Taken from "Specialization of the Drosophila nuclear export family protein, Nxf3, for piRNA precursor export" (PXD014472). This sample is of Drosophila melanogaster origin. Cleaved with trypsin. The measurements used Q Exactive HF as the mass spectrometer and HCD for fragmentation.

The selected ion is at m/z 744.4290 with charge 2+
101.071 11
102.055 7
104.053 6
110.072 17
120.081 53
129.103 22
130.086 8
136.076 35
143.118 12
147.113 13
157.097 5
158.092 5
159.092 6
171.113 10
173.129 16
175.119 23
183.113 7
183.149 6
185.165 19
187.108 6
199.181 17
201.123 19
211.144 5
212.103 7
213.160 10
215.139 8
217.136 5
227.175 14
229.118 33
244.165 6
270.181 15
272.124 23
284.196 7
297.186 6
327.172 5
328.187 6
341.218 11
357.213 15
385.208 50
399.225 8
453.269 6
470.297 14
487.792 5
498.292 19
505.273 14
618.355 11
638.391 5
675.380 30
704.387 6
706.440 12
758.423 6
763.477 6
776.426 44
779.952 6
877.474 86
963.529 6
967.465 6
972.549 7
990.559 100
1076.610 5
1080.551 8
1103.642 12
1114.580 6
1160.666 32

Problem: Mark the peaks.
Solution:
| m/z | ion |
|---|---|
| 129.103 | internal VG-CO |
| 143.118 | internal GI-CO |
| 157.097 | internal VG |
| 158.092 | y1-NH3 |
| 171.113 | internal GI |
| 175.119 | y1 |
| 199.181 | internal IL-CO |
| 201.123 | a2 |
| 215.139 | internal LT |
| 227.175 | internal IL |
| 229.118 | b2 |
| 270.181 | internal VGI |
| 272.124 | internal DVG |
| 284.196 | internal GIL |
| 328.187 | b3 |
| 357.213 | a4 |
| 385.208 | b4 |
| 470.297 | a5 |
| 498.292 | b5 |
| 505.273 | y5 |
| 618.355 | y6 |
| 675.380 | y7 |
| 758.423 | y8-H2O |
| 776.426 | y8 |
| 877.474 | y9 |
| 972.549 | y10-H2O |
| 990.559 | y10 |
| 1103.642 | y11 |
| 1160.666 | y12 |

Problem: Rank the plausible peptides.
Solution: IDVGILTTGLSTAAR
Posterior probability: 99%
Other candidates: none close

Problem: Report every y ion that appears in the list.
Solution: y1, y5, y6, y7, y8, y9, y10, y11 and y12.